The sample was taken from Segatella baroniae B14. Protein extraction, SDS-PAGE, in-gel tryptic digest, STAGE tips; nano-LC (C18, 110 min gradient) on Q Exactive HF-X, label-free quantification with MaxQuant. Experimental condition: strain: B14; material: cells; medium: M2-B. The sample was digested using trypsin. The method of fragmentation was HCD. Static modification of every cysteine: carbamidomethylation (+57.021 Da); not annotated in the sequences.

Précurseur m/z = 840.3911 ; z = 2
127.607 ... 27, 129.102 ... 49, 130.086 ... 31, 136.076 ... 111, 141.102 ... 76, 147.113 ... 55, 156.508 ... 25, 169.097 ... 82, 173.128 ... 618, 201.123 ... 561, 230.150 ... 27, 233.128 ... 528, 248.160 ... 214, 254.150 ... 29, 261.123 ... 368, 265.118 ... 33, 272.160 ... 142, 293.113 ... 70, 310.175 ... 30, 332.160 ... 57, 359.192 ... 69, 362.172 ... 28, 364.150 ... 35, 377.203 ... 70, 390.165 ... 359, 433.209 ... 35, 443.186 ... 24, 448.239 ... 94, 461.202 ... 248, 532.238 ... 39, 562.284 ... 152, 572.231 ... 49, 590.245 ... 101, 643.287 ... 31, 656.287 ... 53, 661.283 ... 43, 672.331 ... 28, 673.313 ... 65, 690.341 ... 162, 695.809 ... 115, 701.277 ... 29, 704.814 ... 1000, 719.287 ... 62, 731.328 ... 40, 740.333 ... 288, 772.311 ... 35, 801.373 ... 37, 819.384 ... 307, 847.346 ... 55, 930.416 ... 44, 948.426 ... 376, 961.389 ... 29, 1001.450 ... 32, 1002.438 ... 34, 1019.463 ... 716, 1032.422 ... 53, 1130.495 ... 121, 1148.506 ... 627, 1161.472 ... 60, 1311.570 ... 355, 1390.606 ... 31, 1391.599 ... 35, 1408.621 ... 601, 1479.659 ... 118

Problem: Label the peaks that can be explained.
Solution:
y1 +K: 147.113
y2 +T: 248.160
y3 +E: 377.203
y4 +A: 448.239
y5 +N: 562.284
y6 +Q: 690.341
y7 +E: 819.384
y8 +E: 948.426
y9 +A: 1019.463
y10 +E: 1148.506
y11 +Y: 1311.570
y11++: 656.287
y12 +P: 1408.621
y12++: 704.814
y13 +A: 1479.659
y13++: 740.333
b2 +SI: 201.123
b3 +A: 272.160
y1-H2O: 129.102
y1-NH3: 130.086
y2-H2O: 230.150
y3-H2O: 359.192
y6-H2O: 672.331
y6-NH3: 673.313
y7-H2O: 801.373
y8-H2O: 930.416
y9-H2O: 1001.450
y9-NH3: 1002.438
y10-H2O: 1130.495
y12-H2O: 1390.606
y12-NH3: 1391.599
y12-H2O++: 695.809
y13-H2O++: 731.328
b3-H2O: 254.150
a2: 173.128
int. AP-CO: 141.102
int. AP: 169.097
int. PY-CO: 233.128
int. PY: 261.123
int. YE-CO: 265.118
int. YE: 293.113
int. APY: 332.160
int. YEA: 364.150
int. PYE: 390.165
int. EQNA: 443.186
int. APYE: 461.202
int. PYEAE: 590.245
int. PYEAEE: 719.287
Imm-Y: 136.076

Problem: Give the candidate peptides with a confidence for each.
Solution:
1. SIAPYEAEEQNAETK, high, 99%

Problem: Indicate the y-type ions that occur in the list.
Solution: y1, y2, y3, y4, y5, y6, y7, y8, y9, y10, y11, y12 and y13.

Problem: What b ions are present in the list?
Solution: b2 and b3.

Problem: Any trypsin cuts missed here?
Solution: No, none.

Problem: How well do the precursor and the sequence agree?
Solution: The error is -0.6 ppm relative to the theoretical m/z of 840.3916.